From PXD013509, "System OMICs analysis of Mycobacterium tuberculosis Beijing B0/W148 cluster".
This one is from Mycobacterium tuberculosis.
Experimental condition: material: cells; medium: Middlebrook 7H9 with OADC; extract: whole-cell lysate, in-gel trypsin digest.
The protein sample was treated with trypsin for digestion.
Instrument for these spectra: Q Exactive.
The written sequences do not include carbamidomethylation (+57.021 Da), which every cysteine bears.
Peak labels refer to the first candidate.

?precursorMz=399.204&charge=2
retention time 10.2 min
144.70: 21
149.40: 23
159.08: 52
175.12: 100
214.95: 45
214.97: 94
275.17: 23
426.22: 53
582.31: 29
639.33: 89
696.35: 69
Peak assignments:
b2	159.08
y1	175.12
y3	426.22
y5	582.31
y6	639.33
y7	696.35
Suggested sequence: TGGGVNHR 0.99
Formula: C31H52N14O11
Theoretical neutral mass: 796.3940 Da
Matched intensity: 66%
Cleavages seen: 5 of 7
Source protein: Nicotinate-nucleotide pyrophosphorylase [carboxylating] (nadC, P9WJJ7)
Location: 155-162
Order taken from the database: G4-V5, N6-H7